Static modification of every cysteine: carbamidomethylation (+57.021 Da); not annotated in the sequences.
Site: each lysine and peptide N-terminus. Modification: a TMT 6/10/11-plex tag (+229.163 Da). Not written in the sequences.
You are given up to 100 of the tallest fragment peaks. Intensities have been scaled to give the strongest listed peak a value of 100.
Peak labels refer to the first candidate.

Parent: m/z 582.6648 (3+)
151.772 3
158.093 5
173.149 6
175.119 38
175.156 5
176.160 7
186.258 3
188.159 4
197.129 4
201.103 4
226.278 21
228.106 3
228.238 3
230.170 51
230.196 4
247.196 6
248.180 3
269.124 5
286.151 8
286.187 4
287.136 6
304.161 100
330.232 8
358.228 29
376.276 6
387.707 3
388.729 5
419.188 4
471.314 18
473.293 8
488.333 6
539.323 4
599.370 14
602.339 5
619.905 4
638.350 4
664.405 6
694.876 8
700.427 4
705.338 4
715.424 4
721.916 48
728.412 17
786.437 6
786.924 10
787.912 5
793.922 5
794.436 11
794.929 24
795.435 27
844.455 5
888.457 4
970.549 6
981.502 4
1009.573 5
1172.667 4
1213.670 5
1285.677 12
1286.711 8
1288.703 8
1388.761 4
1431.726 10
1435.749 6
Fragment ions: 175.12 (y1); 304.16 (y2); 419.19 (y3); 388.73 (y4^2); 1388.76 (y9); 694.88 (y9^2); 358.23 (b1); 471.31 (b2); 599.37 (b3); 728.41 (b4); 970.55 (b6); 664.41 (b7^2); 721.92 (b8^2); 786.44 (b9^2); 158.09 (y1-NH3); 286.15 (y2-H2O); 287.14 (y2-NH3); 888.46 (y5-NH3); 330.23 (a1); 473.29 (int(KD)); 602.34 (int(EKD)); 230.17 (tag ion)
Suggested sequence: QLQELEKDER [secure]
PTMs: only the fixed ones; Chemical formula: C69[13C]8H130N18[15N]2O25; Calculated monoisotopic mass: 1744.9725 Da; Precursor error: +0.0 ppm; Explained intensity: 60%; Taxon: Homo sapiens; Measured neutral mass: 1744.973 Da; Order taken from the database: L5-E6

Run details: Sampled organism(s): Homo sapiens. Sample conditions: strain: SaOS-2; material: osteosarcoma cells; tmt mix: MST4 overexpression and empty vector control, three replicates each. Digestion protease: trypsin. Mass spectrometer Orbitrap Fusion, fragmentation HCD.